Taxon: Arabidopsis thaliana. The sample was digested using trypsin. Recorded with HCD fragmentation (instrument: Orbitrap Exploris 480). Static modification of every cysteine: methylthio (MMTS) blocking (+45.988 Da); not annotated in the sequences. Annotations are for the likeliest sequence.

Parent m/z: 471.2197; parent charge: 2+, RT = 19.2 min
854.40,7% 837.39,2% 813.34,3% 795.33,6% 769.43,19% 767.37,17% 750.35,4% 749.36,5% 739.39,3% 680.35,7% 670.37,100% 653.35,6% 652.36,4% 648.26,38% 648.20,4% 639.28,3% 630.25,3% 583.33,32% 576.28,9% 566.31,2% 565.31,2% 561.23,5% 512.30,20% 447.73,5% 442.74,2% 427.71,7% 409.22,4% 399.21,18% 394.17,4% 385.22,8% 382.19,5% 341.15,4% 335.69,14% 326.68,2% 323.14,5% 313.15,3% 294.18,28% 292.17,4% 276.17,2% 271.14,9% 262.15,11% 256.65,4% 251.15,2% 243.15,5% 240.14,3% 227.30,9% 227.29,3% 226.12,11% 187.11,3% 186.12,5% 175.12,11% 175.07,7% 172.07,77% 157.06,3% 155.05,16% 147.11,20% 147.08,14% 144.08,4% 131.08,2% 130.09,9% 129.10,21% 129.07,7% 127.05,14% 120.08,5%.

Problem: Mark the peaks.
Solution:
* 648.26 = b6
* 294.18 = y2
* 129.10 = y1-H2O
* 147.11 = y1
* 767.37 = y6
* 147.08 = a2
* 130.09 = y1-NH3
* 427.71 = y7²⁺
* 854.40 = y7
* 175.07 = b2
* 795.33 = b7
* 120.08 = F immonium
* 749.36 = y6-H2O
* 750.35 = y6-NH3
* 157.06 = b2-H2O
* 630.25 = b6-H2O
* 837.39 = y7-NH3
* 276.17 = y2-H2O
* 565.31 = y4

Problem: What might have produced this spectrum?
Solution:
  SSSDRDFK 0.99

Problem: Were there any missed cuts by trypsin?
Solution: 1 missed, following R5.

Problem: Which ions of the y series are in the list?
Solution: y1, y2, y4, y6 and y7.